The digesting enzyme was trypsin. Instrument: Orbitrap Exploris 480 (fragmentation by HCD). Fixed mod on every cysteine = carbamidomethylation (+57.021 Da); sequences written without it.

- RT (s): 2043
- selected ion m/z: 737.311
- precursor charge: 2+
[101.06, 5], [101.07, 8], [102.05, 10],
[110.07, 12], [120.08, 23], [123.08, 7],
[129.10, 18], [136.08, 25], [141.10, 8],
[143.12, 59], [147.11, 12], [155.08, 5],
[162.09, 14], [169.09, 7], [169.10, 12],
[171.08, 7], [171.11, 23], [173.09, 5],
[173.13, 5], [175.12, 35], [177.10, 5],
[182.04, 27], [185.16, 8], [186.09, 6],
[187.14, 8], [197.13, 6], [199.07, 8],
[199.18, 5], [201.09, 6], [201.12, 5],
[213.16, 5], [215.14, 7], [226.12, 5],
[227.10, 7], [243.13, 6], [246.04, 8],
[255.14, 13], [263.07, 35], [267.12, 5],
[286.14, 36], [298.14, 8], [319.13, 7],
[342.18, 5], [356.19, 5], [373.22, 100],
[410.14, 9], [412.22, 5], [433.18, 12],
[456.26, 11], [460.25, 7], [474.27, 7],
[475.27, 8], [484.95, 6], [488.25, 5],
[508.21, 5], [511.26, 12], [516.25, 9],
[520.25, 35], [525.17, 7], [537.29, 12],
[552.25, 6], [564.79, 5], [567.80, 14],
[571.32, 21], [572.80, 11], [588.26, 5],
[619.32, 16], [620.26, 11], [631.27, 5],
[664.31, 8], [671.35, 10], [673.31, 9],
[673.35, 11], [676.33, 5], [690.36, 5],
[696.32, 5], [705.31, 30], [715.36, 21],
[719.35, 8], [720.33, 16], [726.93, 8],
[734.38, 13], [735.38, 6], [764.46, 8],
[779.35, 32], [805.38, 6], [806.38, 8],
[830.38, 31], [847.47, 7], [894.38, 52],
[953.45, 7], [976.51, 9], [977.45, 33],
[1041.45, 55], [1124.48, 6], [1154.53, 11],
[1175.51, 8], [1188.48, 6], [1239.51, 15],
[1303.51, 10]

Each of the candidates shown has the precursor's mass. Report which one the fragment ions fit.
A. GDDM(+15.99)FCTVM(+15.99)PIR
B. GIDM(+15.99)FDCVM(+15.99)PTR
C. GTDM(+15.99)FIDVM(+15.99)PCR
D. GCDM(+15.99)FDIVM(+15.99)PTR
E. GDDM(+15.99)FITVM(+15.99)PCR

Which one? B, GIDM(+15.99)FDCVM(+15.99)PTR.

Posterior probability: 99%
What each peak is:
120.08,imm(F)
143.12,a2
171.11,b2
175.12,y1
286.14,b3
356.19,y3-NH3
373.22,y3
410.14,int DM(+15.99)F
433.18,b4
456.26,y4-CH4SO
516.25,b5-CH4SO
520.25,y4
525.17,int DM(+15.99)FD
619.32,y5
705.31,prec-CH4SO(2+)
715.36,y6-CH4SO
779.35,y6
830.38,y7-CH4SO
894.38,y7
977.45,y8-CH4SO
1041.45,y8
1124.48,y9-CH4SO
1188.48,y9
1239.51,y10-CH4SO
1303.51,y10